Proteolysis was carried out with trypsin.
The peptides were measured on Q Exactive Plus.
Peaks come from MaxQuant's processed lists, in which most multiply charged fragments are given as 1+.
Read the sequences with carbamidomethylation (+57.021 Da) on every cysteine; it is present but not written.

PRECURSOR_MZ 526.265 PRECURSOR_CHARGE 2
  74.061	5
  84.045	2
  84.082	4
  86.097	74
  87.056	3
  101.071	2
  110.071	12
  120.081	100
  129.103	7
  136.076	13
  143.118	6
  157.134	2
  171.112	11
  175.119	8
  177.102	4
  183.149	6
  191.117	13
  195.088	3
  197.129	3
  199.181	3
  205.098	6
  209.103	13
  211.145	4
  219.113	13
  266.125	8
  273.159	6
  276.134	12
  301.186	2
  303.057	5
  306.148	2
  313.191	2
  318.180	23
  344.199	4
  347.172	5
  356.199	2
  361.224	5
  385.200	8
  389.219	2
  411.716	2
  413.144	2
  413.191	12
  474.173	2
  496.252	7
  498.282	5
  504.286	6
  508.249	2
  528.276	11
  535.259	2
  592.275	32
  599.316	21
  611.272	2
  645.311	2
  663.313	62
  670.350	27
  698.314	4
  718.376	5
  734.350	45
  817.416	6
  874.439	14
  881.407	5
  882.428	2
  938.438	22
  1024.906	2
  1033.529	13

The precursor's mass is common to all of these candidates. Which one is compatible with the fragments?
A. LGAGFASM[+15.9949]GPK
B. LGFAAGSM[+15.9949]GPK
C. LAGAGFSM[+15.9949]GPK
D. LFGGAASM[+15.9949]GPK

B

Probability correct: 0.99
Interpreted peaks:
Imm-K-NH3	84.082
Imm-L/I	86.097
Imm-F	120.081
y1-H2O	129.103
a2	143.118
b2	171.112
internal GF-CO	177.102
internal FA-CO	191.117
internal GF	205.098
internal FA	219.113
internal GFA	276.134
y3	301.186
b3	318.180
internal GFAA	347.172
a4	361.224
b4	389.219
y6-CH4SO	528.276
y6	592.275
y7-CH4SO	599.316
y7	663.313
y8-CH4SO	670.350
y8	734.350
y9-CH4SO	817.416
y10-CH4SO	874.439
y10	938.438